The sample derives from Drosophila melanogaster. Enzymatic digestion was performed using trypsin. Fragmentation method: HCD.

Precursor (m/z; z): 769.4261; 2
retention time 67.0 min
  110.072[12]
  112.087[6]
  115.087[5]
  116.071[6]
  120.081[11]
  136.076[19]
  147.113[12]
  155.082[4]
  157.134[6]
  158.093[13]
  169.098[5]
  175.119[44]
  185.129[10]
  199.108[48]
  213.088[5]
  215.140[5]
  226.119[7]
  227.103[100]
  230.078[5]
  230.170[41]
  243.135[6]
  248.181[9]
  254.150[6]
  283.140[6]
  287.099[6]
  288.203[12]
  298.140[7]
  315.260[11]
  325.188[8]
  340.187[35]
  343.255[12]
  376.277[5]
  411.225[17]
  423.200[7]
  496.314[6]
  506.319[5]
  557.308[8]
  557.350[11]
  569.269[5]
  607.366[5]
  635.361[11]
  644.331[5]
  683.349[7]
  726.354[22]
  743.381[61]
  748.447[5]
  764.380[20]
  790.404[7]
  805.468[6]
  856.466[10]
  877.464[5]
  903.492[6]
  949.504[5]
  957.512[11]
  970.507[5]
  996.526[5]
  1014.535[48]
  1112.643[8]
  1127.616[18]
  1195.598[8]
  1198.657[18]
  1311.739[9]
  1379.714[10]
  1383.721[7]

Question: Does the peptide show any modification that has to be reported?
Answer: Yes, modified as follows: a TMT 6/10/11-plex tag on the N-terminus.

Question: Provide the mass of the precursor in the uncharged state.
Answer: 1536.838 Da, obtained as 2 × (m/z − 1.00728).

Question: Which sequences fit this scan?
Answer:
1) (+229.16)-LYEIGAGTSEIR - 99%

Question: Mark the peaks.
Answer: 175.119 is y(1) +R, 288.203 is y(2) +I, 790.404 is y(8), 903.492 is y(9) +I, 1195.598 is y(11) +YE, 343.255 is b(1) +(+229.16)-L, 506.319 is b(2) +Y, 635.361 is b(3) +E, 748.447 is b(4) +I, 805.468 is b(5) +G, 158.093 is y(1)-NH3, 315.260 is a(1), 607.366 is a(3), 112.087 is imm. R-NH3, 136.076 is imm. Y, 230.170 is tag ion

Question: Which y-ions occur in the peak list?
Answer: y1, y2, y8, y9 and y11.

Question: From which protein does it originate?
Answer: Isovaleryl-CoA dehydrogenase, mitochondrial (Ivd, Q9VSL9), residues 396 to 407.